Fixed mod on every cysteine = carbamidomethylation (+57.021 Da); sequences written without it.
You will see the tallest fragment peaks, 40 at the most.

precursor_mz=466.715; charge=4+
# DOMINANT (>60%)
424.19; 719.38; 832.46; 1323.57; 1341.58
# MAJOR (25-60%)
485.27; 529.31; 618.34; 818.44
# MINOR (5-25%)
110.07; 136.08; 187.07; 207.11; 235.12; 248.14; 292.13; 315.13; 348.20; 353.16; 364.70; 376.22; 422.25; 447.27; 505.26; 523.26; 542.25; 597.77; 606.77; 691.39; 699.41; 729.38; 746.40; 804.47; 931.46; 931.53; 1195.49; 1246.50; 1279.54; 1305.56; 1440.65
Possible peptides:
* HSQAVEELADQLEQTK plus a calcium ion in place of two protons (+37.947 Da), site not determined: 0.90
Protein match: Myosin-9 (Myh9, Q8VDD5)
Organism: Mus musculus
Marked peaks: 376.22 [y3+], 505.26 [y4+], 618.34 [y5+], 746.40 [y6+], 542.25 [y9++], 606.77 [y10++], 1341.58 [y11+], 1440.65 [y12+], 353.16 [b3+], 424.19 [b4+], 523.26 [b5+], 1246.50 [b11+], 729.38 [y6-NH3+], 364.70 [y6-H2O++], 597.77 [y10-H2O++], 1323.57 [y11-H2O+], 110.07 [imm H]

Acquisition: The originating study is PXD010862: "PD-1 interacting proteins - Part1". The sample under study is from Mus musculus. Recorded for this sample: material: CD4+ effector T cells; extract: Strep-Tactin affinity purification of PD-1 complexes. Enzyme used for proteolysis: trypsin. Acquisition was done on Orbitrap Fusion Lumos. The peak lists were processed by MaxQuant, which moves fragments of known charge to their 1+ m/z.